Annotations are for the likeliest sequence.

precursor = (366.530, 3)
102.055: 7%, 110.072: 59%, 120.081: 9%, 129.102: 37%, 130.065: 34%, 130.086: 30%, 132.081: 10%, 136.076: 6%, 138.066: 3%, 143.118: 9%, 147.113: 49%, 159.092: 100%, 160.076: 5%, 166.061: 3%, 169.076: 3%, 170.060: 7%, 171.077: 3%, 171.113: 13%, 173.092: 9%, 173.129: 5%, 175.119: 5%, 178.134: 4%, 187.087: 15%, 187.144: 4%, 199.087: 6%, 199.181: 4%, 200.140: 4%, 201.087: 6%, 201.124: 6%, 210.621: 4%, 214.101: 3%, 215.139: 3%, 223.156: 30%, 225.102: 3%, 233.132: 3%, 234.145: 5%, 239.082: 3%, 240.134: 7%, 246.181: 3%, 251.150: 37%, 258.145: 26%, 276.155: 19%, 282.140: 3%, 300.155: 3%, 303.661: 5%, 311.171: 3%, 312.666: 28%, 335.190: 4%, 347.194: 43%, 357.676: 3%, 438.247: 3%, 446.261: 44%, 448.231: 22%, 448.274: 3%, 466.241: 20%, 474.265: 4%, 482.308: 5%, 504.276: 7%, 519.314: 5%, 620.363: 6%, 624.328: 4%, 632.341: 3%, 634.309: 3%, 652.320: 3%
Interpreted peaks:
| m/z | ion |
|---|---|
| 147.113 | y1 |
| 276.155 | y2 |
| 347.194 | y3 |
| 446.261 | y4 |
| 632.341 | y5 |
| 251.150 | b2 |
| 466.241 | b4 |
| 652.320 | b5 |
| 129.102 | y1-H2O |
| 130.086 | y1-NH3 |
| 258.145 | y2-H2O |
| 448.231 | b4-H2O |
| 634.309 | b5-H2O |
| 223.156 | a2 |
| 438.247 | a4 |
| 624.328 | a5 |
| 143.118 | int. VA-CO |
| 171.113 | int. VA |
| 173.092 | int. AE-CO |
| 201.087 | int. AE |
| 300.155 | int. VAE |
| 102.055 | imm(E) |
| 110.072 | imm(H) |
| 159.092 | imm(W) |
Proposed sequence: HINTWVAEK
Est. probability: 99%
Competing matches: nothing close
Modified residues: none
Theoretical neutral mass: 1096.5665 Da
Explained intensity: 70%
Bonds covered: 6 of 8
Organism: Homo sapiens
Neutral mass: 1096.568 Da
Stretches of unproven order: H1-I2, N3-T4

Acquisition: Organism: Homo sapiens. Sample details: material: saliva; clinical group: healthy; fraction: 1. Proteolytic enzyme: trypsin. Precursor fragmentation: HCD.